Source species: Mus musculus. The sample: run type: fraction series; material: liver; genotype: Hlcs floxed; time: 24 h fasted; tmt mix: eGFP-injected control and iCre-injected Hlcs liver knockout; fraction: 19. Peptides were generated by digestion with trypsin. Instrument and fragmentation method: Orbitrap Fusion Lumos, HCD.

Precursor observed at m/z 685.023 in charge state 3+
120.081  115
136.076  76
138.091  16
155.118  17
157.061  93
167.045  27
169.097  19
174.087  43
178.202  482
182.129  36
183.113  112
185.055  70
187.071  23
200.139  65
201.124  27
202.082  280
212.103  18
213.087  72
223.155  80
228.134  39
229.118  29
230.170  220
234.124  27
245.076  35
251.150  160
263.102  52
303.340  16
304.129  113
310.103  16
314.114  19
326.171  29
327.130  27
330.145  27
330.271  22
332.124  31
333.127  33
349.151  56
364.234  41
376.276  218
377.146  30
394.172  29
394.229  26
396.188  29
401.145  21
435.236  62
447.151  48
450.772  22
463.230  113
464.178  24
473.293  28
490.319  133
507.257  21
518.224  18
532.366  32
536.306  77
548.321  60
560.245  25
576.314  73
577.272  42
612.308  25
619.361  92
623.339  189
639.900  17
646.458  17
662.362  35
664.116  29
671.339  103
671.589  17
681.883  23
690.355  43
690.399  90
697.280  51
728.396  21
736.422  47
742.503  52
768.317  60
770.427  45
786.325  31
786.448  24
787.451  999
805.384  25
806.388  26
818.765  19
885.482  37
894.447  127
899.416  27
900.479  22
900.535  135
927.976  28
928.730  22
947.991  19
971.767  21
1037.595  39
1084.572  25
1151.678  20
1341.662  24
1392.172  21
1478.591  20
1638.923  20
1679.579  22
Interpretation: SNFDLNPDLHLPAENK[TMT6plex] [secure, 99%]
PTMs: a TMT 6/10/11-plex tag on K16; Molecular formula: C88[13C]4H142N23[15N]O29; Calculated monoisotopic mass: 2052.0479 Da; Matched intensity: 56%; Cleavages seen: 11 of 15; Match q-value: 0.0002; Protein match: Nardilysin (Nrdc, Q8BHG1); Measured neutral mass: 2052.047 Da; Order taken from the database: S1-N2, L5-N6, P7-L9
Peak annotations: y1 376.276 | y2 490.319 | y3 619.361 | y4 690.399 | y5 787.451 | y5(2+) 394.229 | y6 900.535 | y6(2+) 450.772 | y7 1037.595 | y10(2+) 681.883 | b2 202.082 | b3 349.151 | b4 464.178 | y2-17 473.293 | y5-17 770.427 | y12-18(2+) 786.448 | b2-17 185.055 | b3-17 332.124 | b4-17 447.151 | a2 174.087 | internal PA 169.097 | internal LN-28 200.139 | internal DL-28 201.124 | internal NP 212.103 | internal PD 213.087 | internal LH-28 223.155 | internal LN 228.134 | internal DL 229.118 | internal LH 251.150 | internal FD 263.102 | internal PDL 326.171 | internal NPD 327.130 | internal LHL 364.234 | internal NFD 377.146 | internal PDLH 463.230 | internal PDLHL 576.314 | Imm-F 120.081 | tag ion 230.170